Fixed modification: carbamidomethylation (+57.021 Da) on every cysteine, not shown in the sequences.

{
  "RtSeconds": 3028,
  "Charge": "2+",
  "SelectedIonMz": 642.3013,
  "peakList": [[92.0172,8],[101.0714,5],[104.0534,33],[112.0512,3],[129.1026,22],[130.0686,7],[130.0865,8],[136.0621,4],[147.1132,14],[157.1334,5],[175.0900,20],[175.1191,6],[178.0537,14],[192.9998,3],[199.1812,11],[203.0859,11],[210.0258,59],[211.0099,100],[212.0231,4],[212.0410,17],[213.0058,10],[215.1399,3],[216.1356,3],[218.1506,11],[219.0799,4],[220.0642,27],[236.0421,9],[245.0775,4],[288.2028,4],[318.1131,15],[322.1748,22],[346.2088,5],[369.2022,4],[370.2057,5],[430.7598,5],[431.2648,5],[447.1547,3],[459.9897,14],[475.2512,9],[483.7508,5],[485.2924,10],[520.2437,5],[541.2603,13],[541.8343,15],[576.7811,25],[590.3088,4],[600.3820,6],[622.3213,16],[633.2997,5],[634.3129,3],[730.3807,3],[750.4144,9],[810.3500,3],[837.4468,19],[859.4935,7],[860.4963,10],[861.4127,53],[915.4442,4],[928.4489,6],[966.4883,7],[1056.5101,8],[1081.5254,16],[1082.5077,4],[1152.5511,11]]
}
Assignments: [(147.11, "y1"), (218.15, "y2"), (346.21, "y3"), (475.25, "y4"), (622.32, "y5"), (750.41, "y6"), (837.45, "y7"), (966.49, "y8"), (483.75, "y8(2+)"), (1081.53, "y9"), (541.26, "y9(2+)"), (1152.55, "y10"), (576.78, "y10(2+)"), (203.09, "b2"), (318.11, "b3"), (447.15, "b4"), (129.10, "y1-H2O"), (130.09, "y1-NH3"), (175.09, "a2"), (633.30, "prec-H2O(2+)"), (101.07, "imm(Q)"), (104.05, "imm(M)")]
Assignment: MADESKFEQAK [99%]
Mods: none; Formula: C54H86N14O20S; Mass error: +1.3 ppm; Matched intensity: 36%; Bonds covered: 10 of 10; Species: Staphylococcus aureus

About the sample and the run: Species sampled: Staphylococcus aureus. Sample conditions: material: cytoplasmic proteins; method: label-free nanoLC-MS/MS. Peptides were generated by digestion with trypsin.